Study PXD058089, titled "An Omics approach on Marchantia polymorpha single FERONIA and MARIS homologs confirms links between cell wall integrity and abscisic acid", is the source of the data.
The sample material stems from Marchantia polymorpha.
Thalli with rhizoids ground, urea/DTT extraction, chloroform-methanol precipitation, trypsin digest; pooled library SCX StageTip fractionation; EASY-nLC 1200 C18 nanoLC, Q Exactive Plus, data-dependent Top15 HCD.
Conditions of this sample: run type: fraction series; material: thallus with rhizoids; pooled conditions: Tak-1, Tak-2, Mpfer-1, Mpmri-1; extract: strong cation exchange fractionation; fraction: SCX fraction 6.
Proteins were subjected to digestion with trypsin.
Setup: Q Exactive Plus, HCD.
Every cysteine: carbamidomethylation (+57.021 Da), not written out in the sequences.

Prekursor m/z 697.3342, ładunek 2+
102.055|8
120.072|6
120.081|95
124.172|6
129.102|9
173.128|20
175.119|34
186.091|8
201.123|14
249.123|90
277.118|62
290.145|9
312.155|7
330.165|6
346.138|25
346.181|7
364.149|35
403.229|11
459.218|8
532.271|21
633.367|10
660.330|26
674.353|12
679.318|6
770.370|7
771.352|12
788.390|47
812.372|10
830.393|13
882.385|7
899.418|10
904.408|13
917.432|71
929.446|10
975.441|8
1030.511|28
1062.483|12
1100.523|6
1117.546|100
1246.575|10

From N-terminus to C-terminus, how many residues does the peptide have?
A total of 11 residues.

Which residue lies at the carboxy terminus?
R, that is, arginine.

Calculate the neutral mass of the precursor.
The m/z less the proton mass (1.00728), all multiplied by 2, is 1392.654 Da.

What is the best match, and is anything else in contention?
FESLEQQELDR (confident)

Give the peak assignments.
102.06 is E immonium | 120.08 is F immonium | 173.13 is internal-SL-28 | 175.12 is y1 | 201.12 is internal-SL | 249.12 is a2 | 277.12 is b2 | 290.15 is y2 | 312.16 is internal-ESL-18 | 330.17 is internal-ESL | 346.14 is b3-18 | 364.15 is b3 | 403.23 is y3 | 459.22 is y7^2 | 532.27 is y4 | 660.33 is y5 | 770.37 is y6-18 | 788.39 is y6 | 899.42 is y7-18 | 917.43 is y7 | 1030.51 is y8 | 1100.52 is y9-17 | 1117.55 is y9 | 1246.58 is y10

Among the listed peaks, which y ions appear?
y1, y2, y3, y4, y5, y6, y7, y8, y9 and y10.

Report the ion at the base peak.
The peak at m/z 1117.546 comes from y9, that is, the last 9 residues (SLEQQELDR), charge 1+.

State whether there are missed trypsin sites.
No, none.

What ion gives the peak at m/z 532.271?
The ion y4 accounts for m/z 532.271: the last 4 residues (ELDR), charge 1+.